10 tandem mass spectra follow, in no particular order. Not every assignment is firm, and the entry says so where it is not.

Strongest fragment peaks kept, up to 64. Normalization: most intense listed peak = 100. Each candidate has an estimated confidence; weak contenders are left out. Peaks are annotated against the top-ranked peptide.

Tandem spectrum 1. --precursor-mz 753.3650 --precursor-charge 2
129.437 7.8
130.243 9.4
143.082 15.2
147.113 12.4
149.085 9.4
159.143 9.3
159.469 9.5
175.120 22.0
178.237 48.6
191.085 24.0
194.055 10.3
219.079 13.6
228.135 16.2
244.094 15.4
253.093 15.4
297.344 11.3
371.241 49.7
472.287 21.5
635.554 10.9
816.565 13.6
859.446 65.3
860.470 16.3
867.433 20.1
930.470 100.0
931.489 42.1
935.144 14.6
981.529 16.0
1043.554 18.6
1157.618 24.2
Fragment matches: 175.120 = y1 | 371.241 = y3 | 472.287 = y4 | 859.446 = y7 | 930.470 = y8 | 1043.554 = y9 | 1157.618 = y10 | 219.079 = b2 | 191.085 = a2 | 228.135 = NL internal | 244.094 = EN internal
Possible sequences:
1. SMENLANC(+57.02)ITPVR as its M+1 isotope (0.99)
Calculated mass: 1503.7174 Da
Cleavages seen: 8 of 12
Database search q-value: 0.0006

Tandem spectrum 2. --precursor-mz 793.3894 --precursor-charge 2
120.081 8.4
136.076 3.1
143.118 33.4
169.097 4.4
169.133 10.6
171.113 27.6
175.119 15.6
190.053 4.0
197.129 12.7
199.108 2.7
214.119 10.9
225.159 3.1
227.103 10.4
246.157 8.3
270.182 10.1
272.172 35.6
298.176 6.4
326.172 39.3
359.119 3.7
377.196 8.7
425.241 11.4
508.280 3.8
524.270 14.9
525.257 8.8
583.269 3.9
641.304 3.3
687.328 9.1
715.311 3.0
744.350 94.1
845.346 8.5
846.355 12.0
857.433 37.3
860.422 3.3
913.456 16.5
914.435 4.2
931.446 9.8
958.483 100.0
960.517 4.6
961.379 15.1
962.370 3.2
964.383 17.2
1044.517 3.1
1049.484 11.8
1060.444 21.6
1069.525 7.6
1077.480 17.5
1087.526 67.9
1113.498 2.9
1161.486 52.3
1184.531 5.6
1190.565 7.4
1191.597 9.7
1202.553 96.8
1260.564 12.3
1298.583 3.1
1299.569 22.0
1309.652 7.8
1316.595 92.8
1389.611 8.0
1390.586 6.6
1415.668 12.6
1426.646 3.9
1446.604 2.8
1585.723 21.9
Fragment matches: 175.119 = y1 | 246.157 = y2 | 377.196 = y3 | 524.270 = y4 | 687.328 = y5 | 744.350 = y6 | 857.433 = y7 | 958.483 = y8 | 1087.526 = y9 | 1202.553 = y10 | 1316.595 = y11 | 1415.668 = y12 | 171.113 = b2 | 270.182 = b3 | 1184.531 = y10-H2O | 1298.583 = y11-H2O | 1299.569 = y11-NH3 | 143.118 = a2 | 214.119 = VN internal | 359.119 = NN(+0.98)E internal | 120.081 = imm. F | 136.076 = imm. Y
Possible sequences:
1. GIVNN(+0.98)ETLGYFMAR (0.98)
Calculated mass: 1584.7606 Da
Cleavages seen: 12 of 13
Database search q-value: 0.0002

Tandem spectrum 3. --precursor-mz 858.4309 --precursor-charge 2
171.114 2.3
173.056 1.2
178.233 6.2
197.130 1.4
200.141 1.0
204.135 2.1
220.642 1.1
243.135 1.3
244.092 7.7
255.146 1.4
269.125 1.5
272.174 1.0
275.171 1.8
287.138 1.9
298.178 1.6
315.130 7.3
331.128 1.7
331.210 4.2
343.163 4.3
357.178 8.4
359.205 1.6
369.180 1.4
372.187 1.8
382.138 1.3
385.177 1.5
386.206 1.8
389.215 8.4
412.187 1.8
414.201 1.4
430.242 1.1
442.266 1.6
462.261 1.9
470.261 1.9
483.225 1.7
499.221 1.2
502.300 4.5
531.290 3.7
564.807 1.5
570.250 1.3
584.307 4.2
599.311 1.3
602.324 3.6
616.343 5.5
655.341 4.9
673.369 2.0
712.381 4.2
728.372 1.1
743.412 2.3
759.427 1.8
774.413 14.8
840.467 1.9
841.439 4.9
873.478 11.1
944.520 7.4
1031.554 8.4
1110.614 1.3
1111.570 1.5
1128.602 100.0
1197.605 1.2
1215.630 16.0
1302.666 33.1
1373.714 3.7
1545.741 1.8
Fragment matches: 272.174 = y2 | 359.205 = y3 | 430.242 = y4 | 531.290 = y5 | 602.324 = y6 | 673.369 = y7 | 774.413 = y8 | 873.478 = y9 | 944.520 = y10 | 1031.554 = y11 | 1128.602 = y12 | 564.807 = y12(2+) | 1215.630 = y13 | 1302.666 = y14 | 1373.714 = y15 | 1545.741 = y17 | 171.114 = b2 | 343.163 = b4 | 414.201 = b5 | 255.146 = y2-NH3 | 584.307 = y6-H2O | 1111.570 = y12-NH3 | 599.311 = y13-H2O(2+) | 483.225 = b6-H2O | 570.250 = b7-H2O | 386.206 = a5 | 173.056 = N(+0.98)G internal | 244.092 = AN(+0.98)G internal | 315.130 = AN(+0.98)GA internal | 331.128 = N(+0.98)GAS internal | 357.178 = TASP internal
Possible sequences:
1. VAN(+0.98)GASSPSAVTAATASPR (0.98)
Calculated mass: 1714.8486 Da
Cleavages seen: 15 of 18
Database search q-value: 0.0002
Taxon: Trichoplusia ni

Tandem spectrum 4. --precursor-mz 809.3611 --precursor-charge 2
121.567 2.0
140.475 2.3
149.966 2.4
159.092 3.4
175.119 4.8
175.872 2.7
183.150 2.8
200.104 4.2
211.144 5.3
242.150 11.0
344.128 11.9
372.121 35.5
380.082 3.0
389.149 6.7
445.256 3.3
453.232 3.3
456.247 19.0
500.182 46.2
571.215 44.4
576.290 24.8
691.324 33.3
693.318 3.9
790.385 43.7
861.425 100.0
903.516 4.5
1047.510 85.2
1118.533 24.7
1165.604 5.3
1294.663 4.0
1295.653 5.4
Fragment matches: 175.119 = y1 | 445.256 = y4 | 576.290 = y5 | 691.324 = y6 | 790.385 = y7 | 861.425 = y8 | 1047.510 = y9 | 1118.533 = y10 | 372.121 = b3 | 500.182 = b4 | 571.215 = b5 | 344.128 = a3 | 200.104 = QA internal | 242.150 = LQ internal | 159.092 = imm. W
Possible sequences:
1. C(+39.99)DLQAWAVDMAQAR (0.70)

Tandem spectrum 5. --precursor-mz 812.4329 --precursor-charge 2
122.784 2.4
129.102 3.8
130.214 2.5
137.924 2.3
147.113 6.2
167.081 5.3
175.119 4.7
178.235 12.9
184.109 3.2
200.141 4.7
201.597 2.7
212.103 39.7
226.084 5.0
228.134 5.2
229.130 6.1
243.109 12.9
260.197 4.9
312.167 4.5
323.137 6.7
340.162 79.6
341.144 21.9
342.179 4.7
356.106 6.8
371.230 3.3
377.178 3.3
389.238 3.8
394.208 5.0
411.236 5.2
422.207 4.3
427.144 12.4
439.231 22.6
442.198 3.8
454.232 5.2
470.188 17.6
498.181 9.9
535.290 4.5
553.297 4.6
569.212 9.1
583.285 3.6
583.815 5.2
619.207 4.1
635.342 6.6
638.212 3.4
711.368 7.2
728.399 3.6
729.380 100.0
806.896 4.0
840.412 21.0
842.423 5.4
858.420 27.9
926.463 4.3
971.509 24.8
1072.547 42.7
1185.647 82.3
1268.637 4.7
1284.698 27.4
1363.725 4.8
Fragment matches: 147.113 = y1 | 260.197 = y2 | 389.238 = y3 | 729.380 = y6 | 858.420 = y7 | 971.509 = y8 | 1072.547 = y9 | 1185.647 = y10 | 1284.698 = y11 | 212.103 = b2 | 340.162 = b3 | 439.231 = b4 | 129.102 = y1-H2O | 371.230 = y3-H2O | 711.368 = y6-H2O | 840.412 = y7-H2O | 323.137 = b3-NH3 | 422.207 = b4-NH3 | 535.290 = b5-NH3 | 635.342 = b6-H2O | 184.109 = a2 | 312.167 = a3 | 411.236 = a4 | 200.141 = QV-CO internal | 228.134 = QV internal | 243.109 = NQ internal | 341.144 = PQN(+0.98) internal | 342.179 = NQV internal | 470.188 = EPQN(+0.98) internal
Possible sequences:
1. PNQVLTIEPQN(+0.98)ELK (0.85)
2. PNQVLTIEPQ(+0.98)NELK (0.10)
The site of the modification is ambiguous.
Calculated mass: 1622.8516 Da
Cleavages seen: 10 of 13

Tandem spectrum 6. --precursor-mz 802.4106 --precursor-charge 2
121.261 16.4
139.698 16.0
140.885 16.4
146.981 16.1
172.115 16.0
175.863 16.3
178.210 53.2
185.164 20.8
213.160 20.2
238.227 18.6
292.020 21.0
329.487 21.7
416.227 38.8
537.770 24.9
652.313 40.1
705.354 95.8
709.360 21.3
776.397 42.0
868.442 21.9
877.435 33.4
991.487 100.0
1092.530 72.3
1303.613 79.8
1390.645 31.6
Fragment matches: 416.227 = y4 | 705.354 = y7 | 776.397 = y8 | 877.435 = y9 | 991.487 = y10 | 1092.530 = y11 | 1303.613 = y13 | 652.313 = y13(2+) | 1390.645 = y14 | 213.160 = b2 | 537.770 = y11-H2O(2+) | 709.360 = b7-NH3 | 185.164 = a2
Possible sequences:
1. VLSPNTNTASTTPSGR as its M+1 isotope (0.99)
Calculated mass: 1601.8009 Da
Cleavages seen: 8 of 15
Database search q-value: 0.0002
Taxon: Trichoplusia ni

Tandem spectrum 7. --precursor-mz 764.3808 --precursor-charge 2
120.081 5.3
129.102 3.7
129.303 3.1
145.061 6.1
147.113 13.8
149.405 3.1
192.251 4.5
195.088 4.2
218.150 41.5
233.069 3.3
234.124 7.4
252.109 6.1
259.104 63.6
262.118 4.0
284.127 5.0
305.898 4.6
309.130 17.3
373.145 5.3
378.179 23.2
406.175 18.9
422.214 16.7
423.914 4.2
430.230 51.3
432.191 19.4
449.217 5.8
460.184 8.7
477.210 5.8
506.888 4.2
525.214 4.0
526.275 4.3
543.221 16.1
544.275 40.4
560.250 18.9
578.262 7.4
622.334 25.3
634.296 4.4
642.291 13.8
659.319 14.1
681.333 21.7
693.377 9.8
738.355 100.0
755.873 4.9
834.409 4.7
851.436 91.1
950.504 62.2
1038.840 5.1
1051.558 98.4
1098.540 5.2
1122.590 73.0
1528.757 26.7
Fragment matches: 147.113 = y1 | 218.150 = y2 | 430.230 = y4 | 544.275 = y5 | 681.333 = y6 | 738.355 = y7 | 851.436 = y8 | 950.504 = y9 | 1051.558 = y10 | 526.275 = y10(2+) | 1122.590 = y11 | 145.061 = b2 | 259.104 = b3 | 406.175 = b4 | 477.210 = b5 | 578.262 = b6 | 1098.540 = b11 | 129.102 = y1-H2O | 834.409 = y8-NH3 | 460.184 = b5-NH3 | 560.250 = b6-H2O | 659.319 = b7-H2O | 378.179 = a4 | 449.217 = a5 | 755.873 = p-NH3(2+) | 195.088 = GH internal | 234.124 = NF-CO internal | 252.109 = HN internal | 262.118 = NF internal | 284.127 = PDA internal | 309.130 = GHN internal | 422.214 = IGHN internal | 120.081 = imm. F
Possible sequences:
1. SGNFATVIGHNPDAK (0.99)
Calculated mass: 1526.7478 Da
Cleavages seen: 12 of 14
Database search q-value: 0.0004
Taxon: Spodoptera frugiperda
Specificity: one end was not made by the enzyme

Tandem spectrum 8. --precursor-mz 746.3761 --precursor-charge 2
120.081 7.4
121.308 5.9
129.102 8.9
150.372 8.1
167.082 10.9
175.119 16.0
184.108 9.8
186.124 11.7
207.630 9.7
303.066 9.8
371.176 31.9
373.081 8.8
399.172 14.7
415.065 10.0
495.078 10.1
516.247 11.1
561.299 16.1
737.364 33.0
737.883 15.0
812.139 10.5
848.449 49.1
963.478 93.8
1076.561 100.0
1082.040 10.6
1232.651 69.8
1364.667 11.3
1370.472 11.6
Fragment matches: 175.119 = y1 | 561.299 = y5 | 848.449 = y8 | 963.478 = y9 | 1076.561 = y10 | 1232.651 = y12 | 399.172 = b4-NH3
Possible sequences:
1. QMGVLN(+0.98)SSIGSLER (0.90)
Calculated mass: 1490.7399 Da
Cleavages seen: 6 of 13
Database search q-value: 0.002

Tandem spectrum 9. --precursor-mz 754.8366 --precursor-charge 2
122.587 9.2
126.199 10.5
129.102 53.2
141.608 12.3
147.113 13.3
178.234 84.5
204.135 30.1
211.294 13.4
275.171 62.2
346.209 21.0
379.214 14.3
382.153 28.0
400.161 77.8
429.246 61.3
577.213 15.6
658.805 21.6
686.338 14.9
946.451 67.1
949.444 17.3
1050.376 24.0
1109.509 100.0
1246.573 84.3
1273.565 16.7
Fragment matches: 147.113 = y1 | 204.135 = y2 | 275.171 = y3 | 346.209 = y4 | 946.451 = y9 | 1109.509 = y10 | 1246.573 = y11 | 400.161 = b3 | 1050.376 = b8 | 129.102 = y1-H2O | 382.153 = b3-H2O
Possible sequences:
1. DFHYN(+0.98)EQDLAAGK (0.70)
2. DFHYNEQ(+0.98)DLAAGK (0.15)
The site of the modification is ambiguous.
Taxon: Trichoplusia ni

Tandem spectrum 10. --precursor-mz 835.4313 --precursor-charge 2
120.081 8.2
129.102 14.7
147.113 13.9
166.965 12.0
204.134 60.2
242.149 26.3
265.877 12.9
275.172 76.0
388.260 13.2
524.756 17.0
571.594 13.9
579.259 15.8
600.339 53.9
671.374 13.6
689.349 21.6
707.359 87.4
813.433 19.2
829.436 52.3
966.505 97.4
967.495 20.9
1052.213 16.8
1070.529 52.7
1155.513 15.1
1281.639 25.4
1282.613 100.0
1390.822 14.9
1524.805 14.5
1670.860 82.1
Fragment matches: 147.113 = y1 | 204.134 = y2 | 275.172 = y3 | 388.260 = y4 | 600.339 = y6 | 671.374 = y7 | 829.436 = y9 | 966.505 = y10 | 1281.639 = y13 | 242.149 = b3 | 1070.529 = b11 | 1282.613 = b13 | 129.102 = y1-H2O | 689.349 = b14-H2O(2+) | 120.081 = imm. F
Possible sequences:
1. GALFESVHGTAPDIAGK (0.99)
Calculated mass: 1668.8471 Da
Cleavages seen: 10 of 16
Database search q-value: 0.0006
Specificity: one end was not made by the enzyme

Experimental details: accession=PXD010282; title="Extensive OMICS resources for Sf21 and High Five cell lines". The study's record names Spodoptera frugiperda and Trichoplusia ni. Protease: trypsin. Where isotope peaks gave a fragment's charge, it was converted to its singly charged m/z.